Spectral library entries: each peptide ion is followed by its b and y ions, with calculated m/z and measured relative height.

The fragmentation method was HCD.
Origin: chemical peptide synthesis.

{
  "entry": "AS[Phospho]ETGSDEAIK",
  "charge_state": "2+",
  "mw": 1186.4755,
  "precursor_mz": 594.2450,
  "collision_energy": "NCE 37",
  "ms2": [[949.447, 40, "y9"], [820.405, 759, "y8"], [719.357, 999, "y7"], [662.336, 280, "y6"], [575.304, 140, "y5"], [460.277, 240, "y4"], [410.706, 50, "y8++"], [331.234, 250, "y3"], [260.197, 250, "y2"], [239.043, 30, "b2"], [147.113, 430, "y1"]]
}

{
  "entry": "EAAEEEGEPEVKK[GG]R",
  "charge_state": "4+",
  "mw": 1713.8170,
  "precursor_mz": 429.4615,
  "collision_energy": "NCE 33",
  "ms2": [[870.516, 140, "y6"], [773.463, 150, "y5"], [644.420, 270, "y4"], [593.315, 40, "y9++"], [545.352, 220, "y3"], [530.209, 40, "b5"], [528.793, 180, "y8++"], [500.283, 20, "y7++"], [435.761, 999, "y6++"], [417.257, 100, "y2"], [401.167, 50, "b4"], [387.235, 40, "y5++"], [322.714, 60, "y4++"], [290.843, 50, "y6+++"], [273.180, 20, "y3++"], [272.124, 70, "b3"], [201.087, 180, "b2"], [175.119, 70, "y1"]]
}

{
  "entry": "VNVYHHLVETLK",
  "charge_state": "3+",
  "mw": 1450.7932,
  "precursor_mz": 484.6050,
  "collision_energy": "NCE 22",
  "ms2": [[839.499, 40, "y7"], [750.368, 10, "b6"], [702.440, 30, "y6"], [676.870, 999, "y11++"], [653.351, 10, "b11++"], [619.848, 969, "y10++"], [613.309, 10, "b5"], [596.809, 30, "b10++"], [589.356, 50, "y5"], [570.314, 460, "y9++"], [546.285, 20, "b9++"], [490.287, 30, "y4"], [488.782, 140, "y8++"], [481.764, 20, "b8++"], [476.250, 20, "b4"], [432.230, 40, "b7++"], [420.253, 50, "y7++"], [375.688, 20, "b6++"], [361.245, 20, "y3"], [351.723, 10, "y6++"], [313.187, 60, "b3"], [214.119, 360, "b2"], [147.113, 40, "y1"]]
}

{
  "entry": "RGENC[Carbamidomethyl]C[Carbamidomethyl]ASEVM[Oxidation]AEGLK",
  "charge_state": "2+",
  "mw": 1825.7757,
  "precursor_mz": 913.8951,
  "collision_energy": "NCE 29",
  "ms2": [[1680.677, 100, "b15"], [1567.593, 150, "b14"], [1510.572, 240, "b13"], [1484.618, 40, "y13"], [1381.529, 120, "b12"], [1310.492, 150, "b11"], [1163.457, 539, "b10"], [1064.388, 679, "b9"], [935.346, 130, "b8"], [848.314, 210, "b7"], [840.842, 50, "b15++"], [784.300, 130, "b14++"], [777.277, 50, "b6"], [763.402, 70, "y7"], [755.790, 60, "b13++"], [691.268, 70, "b12++"], [664.333, 140, "y6"], [655.750, 240, "b11++"], [617.246, 70, "b5"], [582.232, 210, "b10++"], [532.698, 170, "b9++"], [517.298, 340, "y5"], [468.177, 40, "b8++"], [457.215, 60, "b4"], [446.261, 340, "y4"], [343.172, 50, "b3"], [317.218, 999, "y3"], [260.197, 210, "y2"], [147.113, 549, "y1"]]
}

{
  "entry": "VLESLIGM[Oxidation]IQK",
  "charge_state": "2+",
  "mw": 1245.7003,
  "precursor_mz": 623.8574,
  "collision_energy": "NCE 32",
  "ms2": [[1147.639, 80, "y10"], [1034.555, 669, "y9"], [905.512, 609, "y8"], [859.459, 20, "b8"], [818.480, 230, "y7"], [705.396, 779, "y6"], [592.312, 999, "y5"], [542.318, 70, "b5"], [535.291, 90, "y4"], [429.234, 140, "b4"], [409.744, 20, "y7++"], [388.255, 160, "y3"], [353.202, 30, "y6++"], [342.202, 160, "b3"], [275.171, 140, "y2"], [213.160, 969, "b2"], [147.113, 140, "y1"]]
}

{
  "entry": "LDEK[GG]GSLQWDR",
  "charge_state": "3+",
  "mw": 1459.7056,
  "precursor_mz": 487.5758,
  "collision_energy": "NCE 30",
  "ms2": [[1103.559, 20, "y8"], [861.421, 410, "y7"], [857.436, 90, "b7"], [804.400, 110, "y6"], [744.352, 200, "b6"], [717.368, 150, "y5"], [674.318, 100, "y10++"], [657.320, 60, "b5"], [616.805, 40, "y9++"], [604.284, 759, "y4"], [600.299, 80, "b4"], [552.283, 150, "y8++"], [476.225, 999, "y3"], [359.188, 20, "y5++"], [358.161, 40, "b3"], [302.646, 30, "y4++"], [290.146, 200, "y2"], [229.118, 220, "b2"], [175.119, 330, "y1"]]
}

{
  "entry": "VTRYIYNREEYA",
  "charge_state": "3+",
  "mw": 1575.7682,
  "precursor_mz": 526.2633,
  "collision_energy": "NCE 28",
  "ms2": [[944.411, 40, "y7"], [781.348, 50, "y6"], [744.367, 500, "b11++"], [739.357, 90, "y11++"], [688.833, 20, "y10++"], [667.305, 20, "y5"], [662.836, 999, "b10++"], [633.372, 60, "b5"], [598.315, 50, "b9++"], [533.793, 20, "b8++"], [520.288, 20, "b4"], [253.118, 90, "y2"]]
}

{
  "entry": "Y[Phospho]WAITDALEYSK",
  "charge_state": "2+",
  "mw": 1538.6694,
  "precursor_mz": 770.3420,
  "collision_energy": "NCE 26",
  "ms2": [[1110.568, 799, "y10"], [1039.531, 619, "y9"], [926.447, 999, "y8"], [825.399, 140, "y7"], [710.372, 80, "y6"], [639.335, 40, "y5"], [614.237, 110, "b4"], [526.251, 90, "y4"], [501.153, 759, "b3"], [430.116, 749, "b2"], [397.208, 110, "y3"], [234.145, 80, "y2"], [147.113, 40, "y1"]]
}

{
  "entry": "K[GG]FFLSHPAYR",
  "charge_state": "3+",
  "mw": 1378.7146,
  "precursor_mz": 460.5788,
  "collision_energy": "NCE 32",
  "ms2": [[1137.584, 20, "y9"], [990.516, 50, "y8"], [843.447, 100, "y7"], [737.398, 30, "b5"], [730.363, 220, "y6"], [650.366, 10, "b4"], [643.331, 120, "y5"], [569.296, 160, "y9++"], [537.282, 30, "b3"], [506.272, 999, "y4"], [495.761, 290, "y8++"], [422.227, 110, "y7++"], [409.219, 160, "y3"], [390.214, 20, "b2"], [365.685, 90, "y6++"], [338.182, 70, "y2"], [322.169, 90, "y5++"], [253.640, 270, "y4++"], [175.119, 70, "y1"]]
}

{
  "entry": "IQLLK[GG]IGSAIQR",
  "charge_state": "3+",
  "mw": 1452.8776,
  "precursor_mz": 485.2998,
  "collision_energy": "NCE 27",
  "ms2": [[1099.658, 10, "y9"], [986.574, 60, "y8"], [823.540, 10, "b6"], [744.436, 380, "y7"], [710.456, 110, "b5"], [670.904, 60, "y11++"], [631.352, 999, "y6"], [606.875, 280, "y10++"], [574.331, 270, "y5"], [550.333, 180, "y9++"], [493.791, 260, "y8++"], [487.299, 170, "y4"], [468.318, 80, "b4"], [416.262, 160, "y3"], [372.722, 20, "y7++"], [355.732, 50, "b5++"], [355.234, 220, "b3"], [316.180, 10, "y6++"], [303.178, 90, "y2"], [287.669, 10, "y5++"], [244.153, 10, "y4++"], [242.150, 480, "b2"], [208.634, 10, "y3++"], [175.119, 40, "y1"]]
}

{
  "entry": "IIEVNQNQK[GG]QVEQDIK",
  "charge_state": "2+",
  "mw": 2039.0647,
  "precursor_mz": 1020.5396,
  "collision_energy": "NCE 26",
  "ms2": [[1780.882, 100, "b14"], [1585.793, 310, "y12"], [1537.797, 90, "b12"], [1471.750, 230, "y11"], [1408.754, 230, "b11"], [1343.691, 549, "y10"], [1309.686, 130, "b10"], [1229.648, 240, "y9"], [1181.627, 180, "b9"], [1101.590, 370, "y8"], [963.998, 420, "y15++"], [947.487, 100, "b15++"], [939.489, 210, "b8"], [907.456, 999, "y14++"], [890.945, 240, "b14++"], [859.452, 460, "y7"], [842.934, 569, "y13++"], [811.431, 130, "b7"], [793.400, 549, "y12++"], [731.393, 350, "y6"], [697.388, 150, "b6"], [632.325, 589, "y5"], [569.329, 160, "b5"], [503.282, 420, "y4"], [455.286, 180, "b4"], [375.224, 280, "y3"], [356.218, 639, "b3"], [260.197, 430, "y2"], [227.175, 320, "b2"]]
}

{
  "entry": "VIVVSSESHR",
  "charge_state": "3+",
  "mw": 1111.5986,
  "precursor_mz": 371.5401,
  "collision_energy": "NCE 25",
  "ms2": [[801.385, 200, "y7"], [702.317, 999, "y6"], [615.284, 170, "y5"], [528.253, 70, "y4"], [507.272, 999, "y9++"], [450.730, 320, "y8++"], [401.196, 240, "y7++"], [399.210, 110, "y3"], [351.662, 220, "y6++"], [312.228, 30, "b3"], [312.178, 20, "y2"], [308.146, 50, "y5++"], [213.160, 330, "b2"], [175.119, 60, "y1"]]
}